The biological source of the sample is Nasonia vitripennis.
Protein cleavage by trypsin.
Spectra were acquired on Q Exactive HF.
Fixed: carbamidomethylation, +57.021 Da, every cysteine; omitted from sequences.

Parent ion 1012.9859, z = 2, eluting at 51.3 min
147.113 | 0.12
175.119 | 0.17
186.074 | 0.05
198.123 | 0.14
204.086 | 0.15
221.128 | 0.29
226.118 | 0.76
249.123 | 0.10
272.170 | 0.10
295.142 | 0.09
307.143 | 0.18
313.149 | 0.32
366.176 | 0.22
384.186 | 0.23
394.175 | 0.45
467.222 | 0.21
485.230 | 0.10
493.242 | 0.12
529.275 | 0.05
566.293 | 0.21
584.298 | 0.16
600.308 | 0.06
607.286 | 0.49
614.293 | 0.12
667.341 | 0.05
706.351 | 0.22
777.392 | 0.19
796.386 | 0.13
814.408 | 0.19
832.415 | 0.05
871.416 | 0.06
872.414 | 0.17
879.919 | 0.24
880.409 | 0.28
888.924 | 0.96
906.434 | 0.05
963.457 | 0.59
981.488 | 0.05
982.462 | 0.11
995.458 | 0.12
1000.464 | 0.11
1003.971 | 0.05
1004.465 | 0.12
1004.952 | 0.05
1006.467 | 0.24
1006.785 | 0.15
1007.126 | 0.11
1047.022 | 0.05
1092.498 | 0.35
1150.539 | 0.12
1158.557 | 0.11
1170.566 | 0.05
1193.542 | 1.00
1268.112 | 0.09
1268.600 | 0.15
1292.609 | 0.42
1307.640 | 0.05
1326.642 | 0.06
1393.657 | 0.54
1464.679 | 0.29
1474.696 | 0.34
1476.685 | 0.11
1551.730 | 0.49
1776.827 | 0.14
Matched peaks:
147.113 → y1
307.143 → y2
394.175 → y3
493.242 → y4
607.286 → y5
706.351 → y6
777.392 → y7
906.434 → y8
963.457 → y9
1092.498 → y10
1193.542 → y11
1292.609 → y12
1393.657 → y13
1551.730 → y15
1776.827 → y17
888.924 → y17++
249.123 → b2
832.415 → b8
879.919 → y17-H2O++
880.409 → y17-NH3++
614.293 → b6-H2O
814.408 → b8-H2O
221.128 → a2
1003.971 → precursor-H2O++
1004.465 → precursor-NH3++
198.123 → PQ-CO internal
226.118 → PQ internal
313.149 → PQS internal
384.186 → PQSA internal
Best hit: TFPQSATVTEGEAVNVSCK (0.99)
Modifications: only the fixed ones
Explained intensity: 68%
Neutral mass: 2023.957 Da